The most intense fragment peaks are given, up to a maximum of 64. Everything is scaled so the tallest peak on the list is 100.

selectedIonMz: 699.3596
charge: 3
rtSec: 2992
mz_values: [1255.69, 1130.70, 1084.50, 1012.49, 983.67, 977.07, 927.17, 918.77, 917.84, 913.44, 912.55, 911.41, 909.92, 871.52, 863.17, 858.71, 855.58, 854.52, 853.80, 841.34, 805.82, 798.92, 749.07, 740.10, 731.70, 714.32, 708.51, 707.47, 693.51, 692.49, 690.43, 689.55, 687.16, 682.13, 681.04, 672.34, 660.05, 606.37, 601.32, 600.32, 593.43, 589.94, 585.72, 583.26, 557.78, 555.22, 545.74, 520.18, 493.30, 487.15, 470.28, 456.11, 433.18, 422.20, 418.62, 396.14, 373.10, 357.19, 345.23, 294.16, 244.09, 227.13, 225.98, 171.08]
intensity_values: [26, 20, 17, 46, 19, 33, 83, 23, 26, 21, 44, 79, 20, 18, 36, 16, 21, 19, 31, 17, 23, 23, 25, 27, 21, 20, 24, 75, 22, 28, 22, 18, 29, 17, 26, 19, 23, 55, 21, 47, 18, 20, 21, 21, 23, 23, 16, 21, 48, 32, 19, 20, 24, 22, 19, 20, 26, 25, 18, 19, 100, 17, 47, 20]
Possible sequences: {"DQENIIKNETGFTLAQFK": 0.99}
Modifications: none
Elemental formula: C93H146N24O31
Precursor mass error: -0.8 ppm
Backbone bonds with an ion: 14 of 17
Species: Ruminiclostridium cellulolyticum
Precursor neutral mass: 2095.057 Da
Annotated peaks: b2 = 244.09, y2 = 294.16, b3 = 373.10, y3 = 422.20, b4 = 487.15, y4 = 493.30, b5-NH3 = 583.26, b10^2 = 593.43, b5 = 600.32, b5 13C = 601.32, y5 = 606.37, y6-NH3 = 690.43, y12^2 = 692.49, y6 = 707.47, y6 13C = 708.51, y13-H2O^2 = 740.10, y13^2 = 749.07, b7 = 841.34, y7 = 854.52, y8 = 911.41, y8 13C = 912.55, y16^2 = 927.17, y9 = 1012.49, b9 = 1084.50, y11 = 1255.69

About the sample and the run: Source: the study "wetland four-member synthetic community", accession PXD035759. Protein digestion was performed with trypsin. Precursors were fragmented using HCD; instrument: LTQ Orbitrap Elite. Low-resolution MS/MS; allow 0.5 m/z on fragment masses.